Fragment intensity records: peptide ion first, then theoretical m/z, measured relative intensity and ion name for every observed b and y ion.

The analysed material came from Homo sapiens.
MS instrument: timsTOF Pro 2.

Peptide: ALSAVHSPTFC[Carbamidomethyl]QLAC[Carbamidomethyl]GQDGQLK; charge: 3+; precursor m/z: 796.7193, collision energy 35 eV
* 388.255 343 [y3]
* 445.277 575 [y4]
* 453.211 266 [y8^2]
* 488.729 239 [y9^2]
* 506.267 345 [b10^2]
* 560.304 239 [y5]
* 579.325 144 [b6]
* 586.282 303 [b11^2]
* 609.301 364 [y11^2]
* 650.311 349 [b12^2]
* 666.357 303 [b7]
* 688.362 287 [y6]
* 689.316 1000 [y12^2]
* 706.853 395 [b13^2]
* 742.372 367 [b14^2]
* 745.384 569 [y7]
* 762.850 284 [y13^2]
* 861.901 504 [y15^2]
* 864.457 376 [b9]
* 905.415 783 [y8]
* 905.417 499 [y16^2]
* 973.946 526 [y17^2]
* 976.452 658 [y9]
* 1011.526 257 [b10]
* 1089.536 483 [y10]
* 1102.515 177 [y20^2]
* 1171.556 223 [b11]
* 1217.594 95 [y11]
* 1299.615 147 [b12]
* 1377.625 248 [y12]
* 1483.736 67 [b14]
* 1524.693 373 [y13]

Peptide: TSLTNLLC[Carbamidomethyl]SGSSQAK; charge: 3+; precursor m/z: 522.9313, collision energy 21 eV
* 217.124 300 [y4^2]
* 412.682 169 [y8^2]
* 469.224 236 [y9^2]
* 517.262 241 [b5]
* 630.346 1000 [b6]
* 743.430 451 [b7]
* 824.357 258 [y8]
* 937.441 97 [y9]

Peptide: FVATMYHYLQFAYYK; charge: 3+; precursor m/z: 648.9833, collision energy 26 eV
* 247.144 332 [b2]
* 310.176 369 [y2]
* 318.181 302 [b3]
* 419.229 487 [b4]
* 548.279 508 [y8^2]
* 691.345 219 [y5]
* 698.340 406 [y10^2]
* 763.860 300 [y11^2]
* 814.384 321 [y12^2]
* 849.903 1000 [y13^2]
* 850.392 773 [b7]
* 899.437 64 [y14^2]
* 899.919 396 [b14^2]
* 932.488 342 [y7]
* 1095.551 88 [y8]
* 1232.610 313 [y9]

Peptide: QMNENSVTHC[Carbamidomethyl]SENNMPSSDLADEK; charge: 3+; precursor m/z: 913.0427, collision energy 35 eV
* 276.155 404 [y2]
* 391.182 400 [y3]
* 462.219 443 [y4]
* 481.227 570 [y9^2]
* 575.304 668 [y5]
* 603.769 558 [y11^2]
* 690.330 549 [y6]
* 777.362 234 [y7]
* 823.320 345 [b14^2]
* 864.395 651 [y8]
* 888.840 532 [b15^2]
* 904.383 204 [b8]
* 961.447 1000 [y9]
* 967.896 302 [y17^2]
* 1060.947 332 [y19^2]
* 1092.488 230 [y10]
* 1117.968 698 [y20^2]
* 1417.547 157 [b12]

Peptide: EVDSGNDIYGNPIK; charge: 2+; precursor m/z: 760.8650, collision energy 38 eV
* 357.250 339 [y3]
* 431.177 813 [b4]
* 471.293 515 [y4]
* 528.314 1000 [y5]
* 691.377 614 [y6]
* 804.461 339 [y7]
* 919.488 444 [y8]
* 1090.553 257 [y10]
* 1292.612 234 [y12]

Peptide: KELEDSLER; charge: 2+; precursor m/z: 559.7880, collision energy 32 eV
* 175.119 207 [y1]
* 304.162 194 [y2]
* 371.229 155 [b3]
* 417.246 225 [y3]
* 500.271 189 [b4]
* 504.278 997 [y4]
* 615.298 86 [b5]
* 619.305 615 [y5]
* 702.330 307 [b6]
* 748.347 975 [y6]
* 815.415 122 [b7]
* 944.457 139 [b8]
* 990.474 1000 [y8]

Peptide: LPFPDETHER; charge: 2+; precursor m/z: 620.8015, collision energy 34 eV
* 211.144 506 [b2]
* 358.213 523 [b3]
* 455.265 741 [b4]
* 671.311 518 [y5]
* 786.338 447 [y6]
* 800.383 365 [b7]
* 883.390 1000 [y7]
* 1030.459 800 [y8]
* 1127.512 553 [y9]